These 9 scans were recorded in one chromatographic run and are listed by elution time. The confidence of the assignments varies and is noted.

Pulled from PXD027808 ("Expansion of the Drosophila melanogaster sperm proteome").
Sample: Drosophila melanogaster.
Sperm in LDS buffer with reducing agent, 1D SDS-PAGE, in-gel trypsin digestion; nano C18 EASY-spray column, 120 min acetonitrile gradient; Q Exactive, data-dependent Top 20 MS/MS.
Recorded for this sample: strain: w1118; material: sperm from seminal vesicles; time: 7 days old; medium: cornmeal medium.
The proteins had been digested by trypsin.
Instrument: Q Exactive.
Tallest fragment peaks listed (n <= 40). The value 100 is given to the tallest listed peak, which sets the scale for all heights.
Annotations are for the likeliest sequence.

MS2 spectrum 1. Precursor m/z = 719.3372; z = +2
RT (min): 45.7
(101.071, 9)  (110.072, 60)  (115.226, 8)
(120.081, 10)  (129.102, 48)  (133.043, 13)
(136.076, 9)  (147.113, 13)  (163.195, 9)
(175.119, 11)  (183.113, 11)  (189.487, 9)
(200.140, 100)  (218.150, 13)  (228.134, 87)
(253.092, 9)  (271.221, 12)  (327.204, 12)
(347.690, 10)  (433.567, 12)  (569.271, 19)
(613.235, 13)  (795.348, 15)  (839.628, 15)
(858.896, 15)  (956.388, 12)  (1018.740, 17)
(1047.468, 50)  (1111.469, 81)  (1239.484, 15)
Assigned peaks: {"147.113": "y1 +K", "218.150": "y2 +A", "795.348": "y7", "1111.469": "y10 +GVC(+57.02)", "228.134": "b2 +NL", "327.204": "b3 +V", "129.102": "y1-H2O", "200.140": "a2", "133.043": "immonium C(cam)"}
Best hit: NLVGVC(+57.02)M(+15.99)TEAEAK [90%]
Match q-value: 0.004

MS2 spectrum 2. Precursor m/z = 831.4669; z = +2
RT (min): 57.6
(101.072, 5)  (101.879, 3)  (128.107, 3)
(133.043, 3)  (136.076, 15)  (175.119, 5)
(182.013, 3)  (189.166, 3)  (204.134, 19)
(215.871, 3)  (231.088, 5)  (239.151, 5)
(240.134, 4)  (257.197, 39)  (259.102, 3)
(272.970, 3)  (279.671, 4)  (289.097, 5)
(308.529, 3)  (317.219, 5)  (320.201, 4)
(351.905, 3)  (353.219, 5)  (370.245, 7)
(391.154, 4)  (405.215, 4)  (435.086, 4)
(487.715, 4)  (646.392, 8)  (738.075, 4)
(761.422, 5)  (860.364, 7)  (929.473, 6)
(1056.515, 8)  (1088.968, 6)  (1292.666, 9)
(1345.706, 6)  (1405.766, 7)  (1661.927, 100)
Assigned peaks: {"204.134": "y2 +GK", "317.219": "y3 +I", "1405.766": "y12", "370.245": "b3 +KQL", "646.392": "b5 +YL", "761.422": "b6 +D", "1345.706": "b11", "239.151": "b2-H2O", "240.134": "b2-NH3", "353.219": "b3-NH3", "1661.927": "precursor", "405.215": "int(QLY)", "101.072": "immonium Q", "136.076": "immonium Y"}
Best hit: KQLYLDQNTLQIGK [90%]
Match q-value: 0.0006

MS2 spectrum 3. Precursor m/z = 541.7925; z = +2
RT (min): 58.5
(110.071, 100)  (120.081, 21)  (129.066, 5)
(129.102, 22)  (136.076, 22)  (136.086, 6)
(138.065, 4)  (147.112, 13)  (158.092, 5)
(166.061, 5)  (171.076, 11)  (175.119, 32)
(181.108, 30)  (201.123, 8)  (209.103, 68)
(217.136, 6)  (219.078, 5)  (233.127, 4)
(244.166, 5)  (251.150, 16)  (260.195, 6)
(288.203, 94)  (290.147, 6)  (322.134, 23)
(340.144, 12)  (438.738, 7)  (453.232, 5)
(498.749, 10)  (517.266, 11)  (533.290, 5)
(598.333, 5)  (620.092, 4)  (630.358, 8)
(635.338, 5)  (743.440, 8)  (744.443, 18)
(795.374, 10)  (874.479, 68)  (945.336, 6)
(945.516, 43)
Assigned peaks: {"175.119": "y1 +R", "288.203": "y2 +L", "517.266": "y4 +ND", "630.358": "y5 +L", "743.440": "y6 +L", "874.479": "y7 +M", "945.516": "y8 +A", "209.103": "b2 +HA", "340.144": "b3 +M", "453.232": "b4 +L", "795.374": "b7 +LND", "158.092": "y1-NH3", "322.134": "b3-H2O", "181.108": "a2", "110.071": "immonium H"}
Best hit: HAMLLNDLR [99%]
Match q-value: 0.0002

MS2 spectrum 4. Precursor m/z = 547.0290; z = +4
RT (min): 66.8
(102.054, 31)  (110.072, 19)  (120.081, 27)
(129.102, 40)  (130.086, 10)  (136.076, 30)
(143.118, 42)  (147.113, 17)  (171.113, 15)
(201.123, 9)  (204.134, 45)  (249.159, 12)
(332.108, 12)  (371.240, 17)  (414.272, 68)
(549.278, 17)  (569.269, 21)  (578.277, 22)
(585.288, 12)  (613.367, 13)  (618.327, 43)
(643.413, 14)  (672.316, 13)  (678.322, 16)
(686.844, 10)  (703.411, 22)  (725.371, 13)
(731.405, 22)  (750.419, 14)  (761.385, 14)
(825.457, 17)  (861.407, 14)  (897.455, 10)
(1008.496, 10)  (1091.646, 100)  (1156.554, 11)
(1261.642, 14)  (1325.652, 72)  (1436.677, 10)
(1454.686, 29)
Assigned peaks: {"147.113": "y1 +K", "204.134": "y2 +G", "414.272": "y4 +PL", "613.367": "y6 +AQ", "750.419": "y7 +H", "897.455": "y8 +M(+15.99)", "578.277": "y10²⁺ +EE", "1325.652": "y12 +GI", "1454.686": "y13 +E", "618.327": "b6", "731.405": "b7 +I", "129.102": "y1-H2O", "130.086": "y1-NH3", "1008.496": "y9-H2O", "569.269": "y10-H2O²⁺", "1436.677": "y13-H2O", "703.411": "a7", "143.118": "int(LG-CO)", "171.113": "int(LG)", "102.054": "immonium E", "110.072": "immonium H", "120.081": "immonium F"}
Best hit: GKDFLGIEGIEEM(+15.99)HAQPLGK [99%]
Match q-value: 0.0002

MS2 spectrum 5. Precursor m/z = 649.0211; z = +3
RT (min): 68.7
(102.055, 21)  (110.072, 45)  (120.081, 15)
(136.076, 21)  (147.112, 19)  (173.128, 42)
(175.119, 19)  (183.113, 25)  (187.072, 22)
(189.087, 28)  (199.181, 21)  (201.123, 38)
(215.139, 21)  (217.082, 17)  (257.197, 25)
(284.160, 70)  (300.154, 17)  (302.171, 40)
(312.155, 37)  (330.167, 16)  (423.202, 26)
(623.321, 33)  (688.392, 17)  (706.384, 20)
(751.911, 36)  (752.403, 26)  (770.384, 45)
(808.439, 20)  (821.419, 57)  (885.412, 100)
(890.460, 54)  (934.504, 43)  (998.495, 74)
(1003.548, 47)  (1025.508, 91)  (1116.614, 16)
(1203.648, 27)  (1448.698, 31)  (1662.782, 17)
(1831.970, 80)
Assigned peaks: {"147.112": "y1 +K", "688.392": "y6", "890.460": "y8 +SD", "1003.548": "y9 +L", "1116.614": "y10 +I", "1203.648": "y11 +S", "751.911": "y14²⁺ +GEL", "808.439": "y15²⁺ +I", "1831.970": "y17 +SE", "201.123": "b2 +IS", "330.167": "b3 +E", "183.113": "b2-H2O", "312.155": "b3-H2O", "770.384": "b15-NH3²⁺", "173.128": "a2", "302.171": "a3", "300.154": "int(EIG)", "102.055": "immonium E"}
Best hit: ISEIGELSILSDGKNEIK [99%]
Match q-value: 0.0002

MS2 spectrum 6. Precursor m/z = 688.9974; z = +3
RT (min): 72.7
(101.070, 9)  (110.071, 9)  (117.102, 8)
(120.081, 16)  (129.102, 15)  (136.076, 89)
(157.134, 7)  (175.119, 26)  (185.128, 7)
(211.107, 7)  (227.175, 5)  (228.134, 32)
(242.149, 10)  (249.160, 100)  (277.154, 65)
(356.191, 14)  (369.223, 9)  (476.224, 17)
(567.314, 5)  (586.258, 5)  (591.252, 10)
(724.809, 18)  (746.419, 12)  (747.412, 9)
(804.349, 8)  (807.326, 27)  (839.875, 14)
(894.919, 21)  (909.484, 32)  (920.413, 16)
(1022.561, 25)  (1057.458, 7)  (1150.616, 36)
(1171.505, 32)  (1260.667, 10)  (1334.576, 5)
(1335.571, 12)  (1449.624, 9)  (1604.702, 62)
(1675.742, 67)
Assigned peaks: {"175.119": "y1 +R", "476.224": "y3 +WD", "591.252": "y4 +D", "807.326": "y6 +TD", "920.413": "y7 +I", "1171.505": "y10 +GGH", "586.258": "y10²⁺", "1334.576": "y11 +Y", "724.809": "y12²⁺ +N", "1604.702": "y14 +GV", "1675.742": "y15 +A", "894.919": "y16²⁺ +I", "277.154": "b2 +YL", "249.160": "a2", "157.134": "int(IA-CO)", "185.128": "int(IA)", "227.175": "int(LI)", "228.134": "int(AGV)", "242.149": "int(IAG)", "110.071": "immonium H", "136.076": "immonium Y"}
Best hit: YLIAGVNYGGHITDDWDR [99%]
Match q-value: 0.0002

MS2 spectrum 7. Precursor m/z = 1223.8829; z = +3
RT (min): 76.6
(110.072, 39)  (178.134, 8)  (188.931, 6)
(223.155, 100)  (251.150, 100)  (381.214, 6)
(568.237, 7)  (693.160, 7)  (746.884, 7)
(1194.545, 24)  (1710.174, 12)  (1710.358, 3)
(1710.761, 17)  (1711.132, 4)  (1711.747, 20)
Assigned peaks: {"381.214": "y3 +AYK", "1194.545": "y10", "251.150": "b2 +HL", "223.155": "a2", "110.072": "immonium H"}
Best hit: HLPMVQEEFPHNPEDFVEANDPTVEEEEAYK [60%]; anything else [40%]

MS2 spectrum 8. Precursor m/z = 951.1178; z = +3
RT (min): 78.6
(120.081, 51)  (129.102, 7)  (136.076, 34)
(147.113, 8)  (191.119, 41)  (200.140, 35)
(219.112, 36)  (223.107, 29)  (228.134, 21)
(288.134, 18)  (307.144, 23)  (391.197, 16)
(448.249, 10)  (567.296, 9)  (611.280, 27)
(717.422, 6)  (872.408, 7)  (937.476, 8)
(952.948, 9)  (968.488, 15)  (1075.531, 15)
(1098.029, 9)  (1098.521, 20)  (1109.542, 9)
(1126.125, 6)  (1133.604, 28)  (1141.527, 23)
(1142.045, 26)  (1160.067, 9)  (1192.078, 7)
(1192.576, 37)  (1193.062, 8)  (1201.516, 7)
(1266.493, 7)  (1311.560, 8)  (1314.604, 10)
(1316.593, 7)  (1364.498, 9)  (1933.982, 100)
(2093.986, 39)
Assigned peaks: {"147.113": "y1 +K", "307.144": "y2 +C(+57.02)", "567.296": "y4 +FL", "937.476": "y8", "1133.604": "y10 +PV", "1933.982": "y17", "2093.986": "y18 +C(+57.02)", "1098.029": "y19²⁺ +T", "1192.078": "y21²⁺ +TS", "219.112": "b2 +AF", "129.102": "y1-H2O", "1160.067": "y21-CH4SO²⁺", "288.134": "b3-H2O", "191.119": "a2", "228.134": "int(VGA)", "120.081": "immonium F", "136.076": "immonium Y", "1098.521": "y19²⁺ iso1"}
Best hit: AFSYTSTC(+57.02)PLEM(+15.99)EGKPVGALEFLC(+57.02)K [90%]
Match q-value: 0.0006

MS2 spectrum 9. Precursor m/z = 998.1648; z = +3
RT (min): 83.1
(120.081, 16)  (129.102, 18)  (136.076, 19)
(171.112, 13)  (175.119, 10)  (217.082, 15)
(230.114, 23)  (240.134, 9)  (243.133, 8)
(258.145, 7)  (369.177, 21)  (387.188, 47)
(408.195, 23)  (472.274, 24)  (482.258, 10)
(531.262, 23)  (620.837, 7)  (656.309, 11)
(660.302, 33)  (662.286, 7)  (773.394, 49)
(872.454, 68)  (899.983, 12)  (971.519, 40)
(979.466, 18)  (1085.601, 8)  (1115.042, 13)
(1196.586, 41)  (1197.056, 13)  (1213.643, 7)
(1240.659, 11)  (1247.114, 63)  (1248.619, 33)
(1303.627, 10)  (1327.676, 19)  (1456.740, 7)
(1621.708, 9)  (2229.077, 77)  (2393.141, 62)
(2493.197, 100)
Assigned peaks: {"175.119": "y1 +R", "531.262": "y4 +NNQ", "660.302": "y5 +E", "773.394": "y6 +L", "872.454": "y7 +V", "971.519": "y8 +V", "1213.643": "y10 +EL", "1327.676": "y11 +N", "899.983": "y15²⁺", "2229.077": "y19", "1115.042": "y19²⁺", "1196.586": "y20²⁺ +Y", "2493.197": "y21 +T", "1247.114": "y21²⁺", "1303.627": "y22²⁺ +I", "171.112": "b2 +LG", "258.145": "b3 +S", "387.188": "b4 +E", "240.134": "b3-H2O", "369.177": "b4-H2O", "482.258": "b5-H2O", "217.082": "int(SE)", "243.133": "int(EI)", "472.274": "int(TEIK)", "136.076": "immonium Y"}
Best hit: LGSEITYDEADTEIKNELVVLENNQR [99%]
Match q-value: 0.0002